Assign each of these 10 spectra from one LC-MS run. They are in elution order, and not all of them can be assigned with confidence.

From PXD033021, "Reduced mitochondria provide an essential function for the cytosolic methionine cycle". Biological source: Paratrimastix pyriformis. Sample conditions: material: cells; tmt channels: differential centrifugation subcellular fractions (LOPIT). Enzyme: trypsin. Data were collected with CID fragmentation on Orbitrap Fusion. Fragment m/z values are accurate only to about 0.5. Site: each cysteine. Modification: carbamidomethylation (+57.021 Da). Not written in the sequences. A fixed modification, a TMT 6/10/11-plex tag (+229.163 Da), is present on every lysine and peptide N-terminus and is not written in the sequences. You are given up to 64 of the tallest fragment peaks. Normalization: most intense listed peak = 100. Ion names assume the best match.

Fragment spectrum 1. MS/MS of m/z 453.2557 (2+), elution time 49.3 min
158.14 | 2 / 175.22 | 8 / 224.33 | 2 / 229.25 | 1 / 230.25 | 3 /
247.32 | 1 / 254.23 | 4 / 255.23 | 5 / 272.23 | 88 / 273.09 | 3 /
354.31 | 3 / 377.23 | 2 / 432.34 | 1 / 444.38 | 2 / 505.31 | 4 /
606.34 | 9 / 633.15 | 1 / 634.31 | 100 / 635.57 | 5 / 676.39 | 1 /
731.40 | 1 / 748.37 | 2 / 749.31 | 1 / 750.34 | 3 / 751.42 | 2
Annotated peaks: none made
Possible sequences: unknown
Observed mass: 904.497 Da

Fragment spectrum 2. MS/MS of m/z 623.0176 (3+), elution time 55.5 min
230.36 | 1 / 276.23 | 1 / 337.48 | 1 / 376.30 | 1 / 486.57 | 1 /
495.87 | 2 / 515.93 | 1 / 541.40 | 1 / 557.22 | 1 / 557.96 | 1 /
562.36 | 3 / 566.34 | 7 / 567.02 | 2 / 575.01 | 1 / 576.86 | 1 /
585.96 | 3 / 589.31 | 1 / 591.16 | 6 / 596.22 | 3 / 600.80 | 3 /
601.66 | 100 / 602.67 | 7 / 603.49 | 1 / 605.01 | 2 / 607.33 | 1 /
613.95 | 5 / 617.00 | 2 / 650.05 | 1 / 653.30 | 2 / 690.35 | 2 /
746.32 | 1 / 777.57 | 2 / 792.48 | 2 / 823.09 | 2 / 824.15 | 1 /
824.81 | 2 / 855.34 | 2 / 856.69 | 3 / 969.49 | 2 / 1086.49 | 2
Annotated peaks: none made
Possible sequences: unassigned
Observed mass: 1866.031 Da

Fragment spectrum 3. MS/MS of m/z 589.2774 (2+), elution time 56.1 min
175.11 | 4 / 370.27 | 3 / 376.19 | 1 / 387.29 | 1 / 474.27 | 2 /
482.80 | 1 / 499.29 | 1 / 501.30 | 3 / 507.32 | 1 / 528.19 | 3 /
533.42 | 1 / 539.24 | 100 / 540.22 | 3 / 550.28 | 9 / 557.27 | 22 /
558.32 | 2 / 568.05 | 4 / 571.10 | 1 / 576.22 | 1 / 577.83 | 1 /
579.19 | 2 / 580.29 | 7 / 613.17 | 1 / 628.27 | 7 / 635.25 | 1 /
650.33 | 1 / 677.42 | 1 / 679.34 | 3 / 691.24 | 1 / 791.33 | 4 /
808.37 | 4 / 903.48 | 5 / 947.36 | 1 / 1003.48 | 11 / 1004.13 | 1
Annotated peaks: none made
Possible sequences: no reliable match
Observed mass: 1176.540 Da

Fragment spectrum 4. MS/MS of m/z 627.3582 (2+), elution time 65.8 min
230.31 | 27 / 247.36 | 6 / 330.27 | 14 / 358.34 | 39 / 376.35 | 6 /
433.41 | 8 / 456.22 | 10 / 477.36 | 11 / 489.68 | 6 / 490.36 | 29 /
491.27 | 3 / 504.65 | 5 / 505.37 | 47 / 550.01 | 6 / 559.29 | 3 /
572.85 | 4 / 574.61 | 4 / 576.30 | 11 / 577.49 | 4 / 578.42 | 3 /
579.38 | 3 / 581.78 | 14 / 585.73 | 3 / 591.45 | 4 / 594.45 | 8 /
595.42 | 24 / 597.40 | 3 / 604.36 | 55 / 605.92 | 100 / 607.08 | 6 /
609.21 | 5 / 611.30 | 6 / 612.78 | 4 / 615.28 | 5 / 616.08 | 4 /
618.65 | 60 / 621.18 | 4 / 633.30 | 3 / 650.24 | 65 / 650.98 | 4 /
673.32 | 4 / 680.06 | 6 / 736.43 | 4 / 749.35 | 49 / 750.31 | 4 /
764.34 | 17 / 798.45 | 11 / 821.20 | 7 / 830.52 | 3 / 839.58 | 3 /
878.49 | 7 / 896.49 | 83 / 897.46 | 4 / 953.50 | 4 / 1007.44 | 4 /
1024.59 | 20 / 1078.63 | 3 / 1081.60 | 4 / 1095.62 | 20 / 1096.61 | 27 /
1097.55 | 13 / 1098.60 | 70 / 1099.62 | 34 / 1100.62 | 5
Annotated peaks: 376.35 = y(1), 433.41 = y(2), 490.36 = y(3) or b(2), 604.36 = y(4), 618.65 = precursor-H2O^2+, 650.24 = b(3), 764.34 = y(5) or b(4), 878.49 = b(6)
Possible sequences: {"FLCNGGK": 0.35, "another sequence or form": 0.65}
Observed mass: 1252.702 Da

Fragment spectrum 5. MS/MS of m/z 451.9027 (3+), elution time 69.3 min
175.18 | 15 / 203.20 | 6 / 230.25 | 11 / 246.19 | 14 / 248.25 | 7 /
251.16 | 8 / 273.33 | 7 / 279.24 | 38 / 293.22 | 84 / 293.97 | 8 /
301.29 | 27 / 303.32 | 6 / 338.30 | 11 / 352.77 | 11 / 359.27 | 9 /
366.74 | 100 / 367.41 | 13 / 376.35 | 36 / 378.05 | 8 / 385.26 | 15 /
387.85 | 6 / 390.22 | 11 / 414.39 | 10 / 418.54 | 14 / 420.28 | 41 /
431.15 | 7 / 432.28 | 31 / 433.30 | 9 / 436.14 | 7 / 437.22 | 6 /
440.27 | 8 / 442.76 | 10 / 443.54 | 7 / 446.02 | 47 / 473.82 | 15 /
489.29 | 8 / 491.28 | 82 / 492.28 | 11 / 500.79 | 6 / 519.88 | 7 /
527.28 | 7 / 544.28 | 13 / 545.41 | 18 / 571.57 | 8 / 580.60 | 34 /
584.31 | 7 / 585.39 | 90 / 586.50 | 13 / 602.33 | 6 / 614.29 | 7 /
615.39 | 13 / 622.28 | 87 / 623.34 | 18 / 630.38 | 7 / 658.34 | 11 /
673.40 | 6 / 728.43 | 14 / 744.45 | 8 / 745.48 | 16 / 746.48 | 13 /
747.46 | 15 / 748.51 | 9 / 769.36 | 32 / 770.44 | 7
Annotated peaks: 175.18 = y(1), 246.19 = y(4)^2+, 273.33 = a(1), 293.22 = b(3)^2+, 301.29 = b(1), 366.74 = b(4)^2+, 385.26 = y(6)^2+, 390.22 = y(3), 420.28 = a(2), 432.28 = b(5)^2+, 446.02 = precursor-H2O^3+, 473.82 = b(6)-H2O^2+, 491.28 = y(4), 492.28 = y(4) 13C, 527.28 = y(8)^2+, 585.39 = b(3), 586.50 = b(3) 13C, 622.28 = y(5), 623.34 = y(5) 13C, 769.36 = y(6), 770.44 = y(6) 13C
Possible sequences: {"AFHFMTTNR": 0.85, "another sequence or form": 0.15}
Cleavages seen: 6 of 8
Species: Paratrimastix pyriformis
Observed mass: 1352.686 Da
Order taken from the database: F2-H3, T7-N8

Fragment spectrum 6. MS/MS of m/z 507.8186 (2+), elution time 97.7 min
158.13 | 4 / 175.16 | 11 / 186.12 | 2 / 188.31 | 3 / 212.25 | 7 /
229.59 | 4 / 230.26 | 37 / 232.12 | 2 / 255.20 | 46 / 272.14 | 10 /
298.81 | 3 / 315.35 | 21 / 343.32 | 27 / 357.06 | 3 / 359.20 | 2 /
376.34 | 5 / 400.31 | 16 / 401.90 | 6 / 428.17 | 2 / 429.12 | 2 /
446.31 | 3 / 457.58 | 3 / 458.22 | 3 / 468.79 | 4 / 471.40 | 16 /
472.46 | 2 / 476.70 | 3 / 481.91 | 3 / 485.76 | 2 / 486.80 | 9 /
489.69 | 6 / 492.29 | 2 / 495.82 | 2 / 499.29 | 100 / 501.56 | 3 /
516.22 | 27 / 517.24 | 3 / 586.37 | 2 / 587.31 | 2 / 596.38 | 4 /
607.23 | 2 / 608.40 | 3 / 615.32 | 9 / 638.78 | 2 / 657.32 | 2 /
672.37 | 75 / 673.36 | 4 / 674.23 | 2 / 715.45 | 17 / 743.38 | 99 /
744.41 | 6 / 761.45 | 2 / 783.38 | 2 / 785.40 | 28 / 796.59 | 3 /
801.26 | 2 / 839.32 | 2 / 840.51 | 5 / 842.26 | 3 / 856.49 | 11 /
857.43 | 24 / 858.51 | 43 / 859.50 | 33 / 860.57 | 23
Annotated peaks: 158.13 = y(1)-NH3, 175.16 = y(1), 272.14 = y(2), 315.35 = a(1), 343.32 = b(1), 400.31 = b(2), 471.40 = a(3), 516.22 = y(4), 517.24 = y(4) 13C, 596.38 = b(4), 615.32 = y(5), 672.37 = y(6), 673.36 = y(6) 13C, 715.45 = a(5), 743.38 = b(5), 744.41 = b(5) 13C, 840.51 = b(6)
Possible sequences: {"IGVPFPR": 0.90}
Cleavages seen: 6 of 6
Species: Paratrimastix pyriformis
Observed mass: 1013.623 Da
Order taken from the database: none

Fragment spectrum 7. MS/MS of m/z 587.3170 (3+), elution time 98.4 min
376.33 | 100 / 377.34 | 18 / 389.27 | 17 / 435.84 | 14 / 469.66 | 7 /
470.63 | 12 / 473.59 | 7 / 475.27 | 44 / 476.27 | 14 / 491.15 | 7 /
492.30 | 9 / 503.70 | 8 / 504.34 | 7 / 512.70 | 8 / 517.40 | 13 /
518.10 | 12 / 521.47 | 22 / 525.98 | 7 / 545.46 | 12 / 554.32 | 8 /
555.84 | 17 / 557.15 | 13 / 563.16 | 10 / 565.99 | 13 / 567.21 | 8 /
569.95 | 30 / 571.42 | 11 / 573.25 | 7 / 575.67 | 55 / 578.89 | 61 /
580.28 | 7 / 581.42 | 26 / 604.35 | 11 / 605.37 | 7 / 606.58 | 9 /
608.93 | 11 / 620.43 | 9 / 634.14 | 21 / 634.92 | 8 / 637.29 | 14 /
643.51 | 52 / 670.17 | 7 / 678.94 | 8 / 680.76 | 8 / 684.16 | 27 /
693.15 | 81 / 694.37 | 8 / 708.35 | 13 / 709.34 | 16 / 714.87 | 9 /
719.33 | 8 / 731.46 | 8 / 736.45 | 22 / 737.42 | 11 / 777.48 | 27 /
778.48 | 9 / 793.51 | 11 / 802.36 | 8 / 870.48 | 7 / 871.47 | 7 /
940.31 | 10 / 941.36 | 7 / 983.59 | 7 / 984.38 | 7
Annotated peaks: 376.33 = y(1), 377.34 = y(1) 13C, 470.63 = b(6)^2+, 475.27 = y(2), 476.27 = y(2) 13C, 521.47 = b(7)^2+, 569.95 = b(8)-H2O^2+, 578.89 = b(8)^2+, 581.42 = precursor-H2O^3+, 604.35 = y(3), 637.29 = b(3), 643.51 = b(9)^2+, 693.15 = b(10)^2+, 719.33 = y(4), 736.45 = b(4), 737.42 = b(4) 13C, 793.51 = b(5)
Possible sequences: {"PYFVGM[Oxidation]TDEVK": 0.90}
Cleavages seen: 8 of 10
Observed mass: 1758.929 Da
Order taken from the database: P1-F3

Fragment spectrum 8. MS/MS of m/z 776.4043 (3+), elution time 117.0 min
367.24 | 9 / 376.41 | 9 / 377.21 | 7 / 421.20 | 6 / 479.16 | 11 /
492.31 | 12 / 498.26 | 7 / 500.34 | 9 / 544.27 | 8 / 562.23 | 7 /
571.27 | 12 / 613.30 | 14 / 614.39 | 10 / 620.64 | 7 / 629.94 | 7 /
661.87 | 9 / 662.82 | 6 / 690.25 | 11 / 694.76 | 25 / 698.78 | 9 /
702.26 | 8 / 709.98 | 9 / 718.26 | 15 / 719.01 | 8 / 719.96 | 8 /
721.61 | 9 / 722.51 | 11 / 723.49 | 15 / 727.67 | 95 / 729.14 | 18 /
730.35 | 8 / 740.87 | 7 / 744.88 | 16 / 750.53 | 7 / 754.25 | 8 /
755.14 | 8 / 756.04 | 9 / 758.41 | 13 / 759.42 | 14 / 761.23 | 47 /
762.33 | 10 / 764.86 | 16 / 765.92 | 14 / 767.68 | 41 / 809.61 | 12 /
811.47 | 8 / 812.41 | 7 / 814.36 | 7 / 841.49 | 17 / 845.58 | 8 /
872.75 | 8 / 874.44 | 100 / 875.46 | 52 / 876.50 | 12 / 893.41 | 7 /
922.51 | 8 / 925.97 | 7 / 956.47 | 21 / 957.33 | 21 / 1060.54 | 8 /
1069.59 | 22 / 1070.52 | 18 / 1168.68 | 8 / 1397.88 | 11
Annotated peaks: 421.20 = y(7)^2+, 500.34 = y(4), 544.27 = b(3)-NH3, 571.27 = b(9)-H2O^2+, 613.30 = y(5), 629.94 = b(10)^2+, 690.25 = b(4), 727.67 = y(13)^2+, 761.23 = b(5), 762.33 = b(5) 13C, 841.49 = y(7), 874.44 = b(6), 875.46 = b(6) 13C, 956.47 = y(8), 1069.59 = y(9), 1070.52 = y(9) 13C, 1168.68 = y(10)
Possible sequences: {"EDSEAIPTSVIDLDLSHTR": 0.95}
Cleavages seen: 9 of 18
Species: Paratrimastix pyriformis
Observed mass: 2326.191 Da
Order taken from the database: E1-E4, P7-S9, L13-D14, S16-R19

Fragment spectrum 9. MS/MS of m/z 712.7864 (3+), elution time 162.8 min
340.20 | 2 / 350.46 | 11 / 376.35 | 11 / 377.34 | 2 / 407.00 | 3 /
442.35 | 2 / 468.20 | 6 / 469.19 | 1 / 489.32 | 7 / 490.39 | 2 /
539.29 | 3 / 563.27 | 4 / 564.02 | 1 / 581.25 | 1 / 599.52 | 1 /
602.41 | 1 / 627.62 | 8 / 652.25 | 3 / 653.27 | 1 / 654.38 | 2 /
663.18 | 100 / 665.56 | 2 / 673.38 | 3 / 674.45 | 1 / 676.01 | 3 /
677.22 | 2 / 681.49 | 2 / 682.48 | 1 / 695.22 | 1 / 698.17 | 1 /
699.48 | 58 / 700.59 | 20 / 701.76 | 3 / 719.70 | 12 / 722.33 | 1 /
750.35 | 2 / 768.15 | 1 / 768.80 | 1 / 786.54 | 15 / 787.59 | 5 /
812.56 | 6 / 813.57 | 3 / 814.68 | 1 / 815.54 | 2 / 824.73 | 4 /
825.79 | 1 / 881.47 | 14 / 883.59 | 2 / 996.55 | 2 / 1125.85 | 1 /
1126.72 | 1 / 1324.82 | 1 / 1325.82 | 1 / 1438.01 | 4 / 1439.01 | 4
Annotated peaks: none made
Possible sequences: not identified
Observed mass: 2135.337 Da

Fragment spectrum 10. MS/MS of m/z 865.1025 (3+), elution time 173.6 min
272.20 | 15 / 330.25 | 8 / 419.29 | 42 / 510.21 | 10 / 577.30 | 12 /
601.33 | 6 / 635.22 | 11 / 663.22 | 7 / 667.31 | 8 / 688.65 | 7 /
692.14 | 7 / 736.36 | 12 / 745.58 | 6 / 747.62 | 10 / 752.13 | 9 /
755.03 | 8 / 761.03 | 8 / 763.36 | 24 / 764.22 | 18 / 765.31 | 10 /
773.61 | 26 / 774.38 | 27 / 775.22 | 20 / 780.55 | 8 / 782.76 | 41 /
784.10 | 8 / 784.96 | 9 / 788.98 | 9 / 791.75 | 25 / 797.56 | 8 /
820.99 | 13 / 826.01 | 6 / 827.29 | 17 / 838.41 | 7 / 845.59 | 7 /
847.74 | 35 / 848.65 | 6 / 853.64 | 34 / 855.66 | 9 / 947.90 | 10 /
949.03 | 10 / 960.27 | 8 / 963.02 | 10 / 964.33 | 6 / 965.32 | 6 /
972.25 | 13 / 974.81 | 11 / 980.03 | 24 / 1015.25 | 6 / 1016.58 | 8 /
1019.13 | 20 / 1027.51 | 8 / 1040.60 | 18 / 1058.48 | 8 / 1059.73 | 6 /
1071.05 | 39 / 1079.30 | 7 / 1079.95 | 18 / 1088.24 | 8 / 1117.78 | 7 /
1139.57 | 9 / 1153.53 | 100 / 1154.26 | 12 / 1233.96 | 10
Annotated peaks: none made
Possible sequences: none found
Observed mass: 2592.286 Da